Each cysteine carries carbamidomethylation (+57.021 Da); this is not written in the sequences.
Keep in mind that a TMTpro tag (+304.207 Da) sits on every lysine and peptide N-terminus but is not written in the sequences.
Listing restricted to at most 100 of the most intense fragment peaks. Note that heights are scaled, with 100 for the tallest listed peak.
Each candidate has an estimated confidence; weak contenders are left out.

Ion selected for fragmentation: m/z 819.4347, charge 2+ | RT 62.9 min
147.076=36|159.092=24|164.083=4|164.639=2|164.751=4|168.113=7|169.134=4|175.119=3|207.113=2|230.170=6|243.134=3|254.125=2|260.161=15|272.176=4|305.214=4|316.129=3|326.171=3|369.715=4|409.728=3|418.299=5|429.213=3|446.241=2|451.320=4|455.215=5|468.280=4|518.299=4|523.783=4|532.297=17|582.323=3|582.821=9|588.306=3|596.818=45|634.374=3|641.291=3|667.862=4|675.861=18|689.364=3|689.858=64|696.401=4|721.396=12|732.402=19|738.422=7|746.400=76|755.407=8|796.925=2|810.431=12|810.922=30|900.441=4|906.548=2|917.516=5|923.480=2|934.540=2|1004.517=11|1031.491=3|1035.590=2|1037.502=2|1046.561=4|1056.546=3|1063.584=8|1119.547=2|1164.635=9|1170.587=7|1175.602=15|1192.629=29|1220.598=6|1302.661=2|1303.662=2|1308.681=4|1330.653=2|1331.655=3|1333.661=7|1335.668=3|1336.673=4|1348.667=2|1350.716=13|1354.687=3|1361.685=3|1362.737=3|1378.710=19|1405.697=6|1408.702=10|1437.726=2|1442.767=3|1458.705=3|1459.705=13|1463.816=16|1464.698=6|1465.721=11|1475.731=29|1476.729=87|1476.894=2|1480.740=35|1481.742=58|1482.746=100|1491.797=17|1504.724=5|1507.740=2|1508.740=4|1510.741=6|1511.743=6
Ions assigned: y1 at 147.076 | imm W at 159.092 | y2-NH3 at 243.134 | y2 at 260.161 | cleaved tag at 305.214 | int. EW at 316.129 | int. PVE at 326.171 | y3-NH3 at 429.213 | y3 at 446.241 | int. PVEE at 455.215 | b1 at 468.280 | b6-NH3++ at 523.783 | b6++ at 532.297 | b2 at 582.323 | b7-NH3++ at 588.306 | b7++ at 596.818 | int. PVEEW at 641.291 | b8++ at 689.858 | b3-NH3 at 721.396 | b3 at 738.422 | b9++ at 746.400 | parent-H2O++ at 810.431 | parent-NH3++ at 810.922 | y7 at 900.441 | a5 at 906.548 | b5-NH3 at 917.516 | b5 at 934.540 | a6 at 1035.590 | b6-NH3 at 1046.561 | y8 at 1056.546 | b6 at 1063.584 | a7 at 1164.635 | y9 at 1170.587 | b7-NH3 at 1175.602 | b7 at 1192.629 | a8 at 1350.716 | b8-NH3 at 1361.685 | b8 at 1378.710 | b9 at 1491.797
Candidate: YNRPVEEWLQ
Est. probability: 99%
PTMs: only the fixed ones; Calculated mass: 1636.8534 Da; Error: +0.9 ppm; Explained intensity: 47%; Bond coverage: 8 of 9; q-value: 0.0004; From protein: Neurexin-3 (Nrxn3, Q6P9K9); Organism: Mus musculus; Cleavage: one end was not made by the enzyme

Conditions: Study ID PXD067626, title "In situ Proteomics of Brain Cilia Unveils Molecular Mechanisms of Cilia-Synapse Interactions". Organism(s): Mus musculus. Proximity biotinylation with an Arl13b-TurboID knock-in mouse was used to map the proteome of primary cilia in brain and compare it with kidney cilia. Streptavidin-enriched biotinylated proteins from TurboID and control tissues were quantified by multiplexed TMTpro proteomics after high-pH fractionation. Recorded for this sample: extract: streptavidin-enriched biotinylated proteins; fraction: fraction 5. Digestion: trypsin. Fragmentation used: HCD.